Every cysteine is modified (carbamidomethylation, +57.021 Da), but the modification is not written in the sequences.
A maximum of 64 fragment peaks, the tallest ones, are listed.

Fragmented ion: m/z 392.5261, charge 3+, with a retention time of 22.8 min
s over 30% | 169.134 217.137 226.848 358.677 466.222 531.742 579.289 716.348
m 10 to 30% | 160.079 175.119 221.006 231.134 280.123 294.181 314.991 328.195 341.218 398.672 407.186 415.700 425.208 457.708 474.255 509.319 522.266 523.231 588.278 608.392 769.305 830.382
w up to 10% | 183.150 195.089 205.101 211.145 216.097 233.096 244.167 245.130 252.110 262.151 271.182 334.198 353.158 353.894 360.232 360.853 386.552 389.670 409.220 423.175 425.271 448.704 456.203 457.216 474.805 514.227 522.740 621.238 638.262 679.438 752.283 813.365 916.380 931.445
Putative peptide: LMTNHGGGNFK, 99%
Modifications: none; Mass error: +1.0 ppm; Share of listed intensity explained: 48%; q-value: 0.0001; From protein: Histidine--tRNA ligase (hisS, P60908); Protein positions: 360-370; Order not shown by the fragments: G7-N9, F10-K11
Fragment annotation: 294.181 = y2, 522.266 = y5, 579.289 = y6, 716.348 = y7, 358.677 = y7^2, 830.382 = y8, 415.700 = y8^2, 931.445 = y9, 466.222 = y9^2, 531.742 = y10^2, 245.130 = b2, 813.365 = y8-17, 407.186 = y8-17^2, 457.216 = y9-18^2, 457.708 = y9-17^2, 522.740 = y10-18^2, 523.231 = y10-17^2, 217.137 = a2, 195.089 = HG internal, 205.101 = MT-28 internal, 216.097 = TN internal, 233.096 = MT internal, 252.110 = NH internal, 353.158 = TNH internal

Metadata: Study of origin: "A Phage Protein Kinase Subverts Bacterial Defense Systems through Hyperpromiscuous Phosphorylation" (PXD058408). The sample was sourced from Escherichia coli. Conditions of this sample: material: cells. Digested with trypsin. MS2 fragmentation method: HCD.